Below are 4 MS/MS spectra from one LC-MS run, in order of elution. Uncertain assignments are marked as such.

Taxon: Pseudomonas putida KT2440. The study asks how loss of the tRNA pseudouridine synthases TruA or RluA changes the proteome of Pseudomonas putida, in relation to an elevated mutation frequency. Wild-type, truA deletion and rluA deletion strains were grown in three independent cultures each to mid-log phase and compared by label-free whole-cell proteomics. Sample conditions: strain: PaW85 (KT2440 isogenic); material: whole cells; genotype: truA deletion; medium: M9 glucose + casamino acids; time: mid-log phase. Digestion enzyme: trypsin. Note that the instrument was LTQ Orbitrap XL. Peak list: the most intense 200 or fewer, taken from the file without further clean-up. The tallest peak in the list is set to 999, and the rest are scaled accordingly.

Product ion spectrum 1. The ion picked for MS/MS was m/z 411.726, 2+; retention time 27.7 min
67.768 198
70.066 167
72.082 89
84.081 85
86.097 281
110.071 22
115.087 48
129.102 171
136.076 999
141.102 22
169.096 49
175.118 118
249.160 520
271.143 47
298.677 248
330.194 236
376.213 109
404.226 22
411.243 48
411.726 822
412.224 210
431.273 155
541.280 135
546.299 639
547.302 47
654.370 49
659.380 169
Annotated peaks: none made
Best candidate: unknown

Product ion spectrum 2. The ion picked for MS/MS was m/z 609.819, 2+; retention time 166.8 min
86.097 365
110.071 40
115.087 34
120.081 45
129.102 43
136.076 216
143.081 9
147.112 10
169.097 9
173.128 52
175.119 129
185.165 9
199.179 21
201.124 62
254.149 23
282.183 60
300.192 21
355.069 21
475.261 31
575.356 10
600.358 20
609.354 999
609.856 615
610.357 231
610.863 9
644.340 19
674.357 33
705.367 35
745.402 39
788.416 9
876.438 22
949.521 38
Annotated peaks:
86.097: imm L/I
115.087: int. AA-CO
143.081: int. AA
173.128: a2
175.119: y1
201.124: b2
254.149: b3-H2O
674.357: y5
745.402: y6
876.438: y7
Best candidate: LSAAMAWALER [highly likely]
PTMs: none
Formula: C54H87N15O15S
From protein: Uncharacterized protein (PP_5541, A0A140FW95)

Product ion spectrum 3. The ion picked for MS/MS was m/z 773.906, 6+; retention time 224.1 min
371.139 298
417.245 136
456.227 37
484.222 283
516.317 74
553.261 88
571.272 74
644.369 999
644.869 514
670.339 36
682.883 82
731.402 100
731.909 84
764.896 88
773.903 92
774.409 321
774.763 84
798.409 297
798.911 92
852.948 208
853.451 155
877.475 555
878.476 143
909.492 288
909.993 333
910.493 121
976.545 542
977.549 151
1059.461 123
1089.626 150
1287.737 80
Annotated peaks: none made
Best candidate: unassigned

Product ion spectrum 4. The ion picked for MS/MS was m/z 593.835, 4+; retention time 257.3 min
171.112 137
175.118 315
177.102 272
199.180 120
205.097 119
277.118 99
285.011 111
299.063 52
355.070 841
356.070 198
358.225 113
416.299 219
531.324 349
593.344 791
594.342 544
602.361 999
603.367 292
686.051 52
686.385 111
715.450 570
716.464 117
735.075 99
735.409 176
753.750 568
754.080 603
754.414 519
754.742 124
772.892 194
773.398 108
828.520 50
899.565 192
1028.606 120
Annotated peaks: none made
Best candidate: unknown